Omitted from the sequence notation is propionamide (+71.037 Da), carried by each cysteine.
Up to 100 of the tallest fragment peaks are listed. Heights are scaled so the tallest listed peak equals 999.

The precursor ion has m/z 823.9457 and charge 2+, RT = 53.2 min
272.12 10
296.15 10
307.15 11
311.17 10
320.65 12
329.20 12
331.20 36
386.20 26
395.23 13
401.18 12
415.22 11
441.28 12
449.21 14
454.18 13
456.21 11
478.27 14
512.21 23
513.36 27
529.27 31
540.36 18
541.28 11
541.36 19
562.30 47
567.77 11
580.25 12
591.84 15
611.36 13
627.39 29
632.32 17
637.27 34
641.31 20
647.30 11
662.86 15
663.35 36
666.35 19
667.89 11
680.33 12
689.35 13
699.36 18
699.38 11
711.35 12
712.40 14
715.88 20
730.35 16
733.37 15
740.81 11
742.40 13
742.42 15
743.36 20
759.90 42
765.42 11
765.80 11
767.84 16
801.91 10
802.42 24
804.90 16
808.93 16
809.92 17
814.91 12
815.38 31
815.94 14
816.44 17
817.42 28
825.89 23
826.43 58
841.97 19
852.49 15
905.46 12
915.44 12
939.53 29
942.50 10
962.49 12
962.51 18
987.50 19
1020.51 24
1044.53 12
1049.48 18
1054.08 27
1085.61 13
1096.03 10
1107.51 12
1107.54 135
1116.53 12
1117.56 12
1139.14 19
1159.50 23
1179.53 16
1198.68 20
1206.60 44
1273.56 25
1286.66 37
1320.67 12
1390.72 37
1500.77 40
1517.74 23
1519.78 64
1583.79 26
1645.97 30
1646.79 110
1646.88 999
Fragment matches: y4 (449.21); y5 (562.30); y6 (663.35); y8 (905.46); y9 (1020.51); y10 (1107.54); y11 (1206.60); y13 (1390.72); y14^2 (759.90); b4 (441.28); b5 (540.36); b6 (627.39); b7 (742.42); b10 (1085.61); b11 (1198.68); b14 (1500.77); b3-17 (311.17); precursor (1646.88)
Candidate sequences:
#1 KQALVSDLETICGAK, near certain
PTMs: only the fixed ones | Molecular formula: C70H123N19O24S | Theoretical neutral mass: 1645.8709 Da | Bonds covered: 10 of 14 | From protein: Tripartite motif-containing protein 3 (TRIM3, O75382) | Position in protein: 216-230 | Taxon: Homo sapiens | Measured neutral mass: 1645.877 Da | Residues whose order the peaks leave open: A3-L4, L8-E9, C12-A14

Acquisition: Sample source (organism): Homo sapiens. The protein sample was treated with trypsin for digestion. Tandem mass spectra were obtained on timsTOF Pro.